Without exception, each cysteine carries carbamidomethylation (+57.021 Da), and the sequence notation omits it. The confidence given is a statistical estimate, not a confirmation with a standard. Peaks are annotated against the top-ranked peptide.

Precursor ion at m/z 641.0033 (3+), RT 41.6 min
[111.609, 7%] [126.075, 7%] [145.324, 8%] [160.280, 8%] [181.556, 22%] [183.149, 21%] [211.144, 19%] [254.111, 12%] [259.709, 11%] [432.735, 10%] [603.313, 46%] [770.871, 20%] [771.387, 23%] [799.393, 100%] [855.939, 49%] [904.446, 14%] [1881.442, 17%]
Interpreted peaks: 183.149 (a2), 211.144 (b2), 603.313 (y5), 770.871 (y14++), 799.393 (y15++), 855.939 (y16++), 904.446 (y17++)
First choice: LPLGPCPRAEGLGEAEVR [good]
PTMs: only the fixed ones | Molecular formula: C82H137N25O26S | Explained intensity: 68% | Bonds covered: 5 of 17 | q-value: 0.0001

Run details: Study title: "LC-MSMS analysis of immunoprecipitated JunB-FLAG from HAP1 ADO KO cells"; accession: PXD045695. Sample from Homo sapiens. Experimental condition: strain: HAP1; material: cells; genotype: ADO knockout, transfected with JUNB-FLAG plasmid; health: chronic myelogenous leukemia derived cell line; treatment: non-targeting control siRNA; dose: 25 nM siRNA; medium: IMDM; extract: JUNB-FLAG immunoprecipitation (Flag-Trap), Arg-C digest. MS2 spectra: HCD, acquired on Orbitrap Eclipse.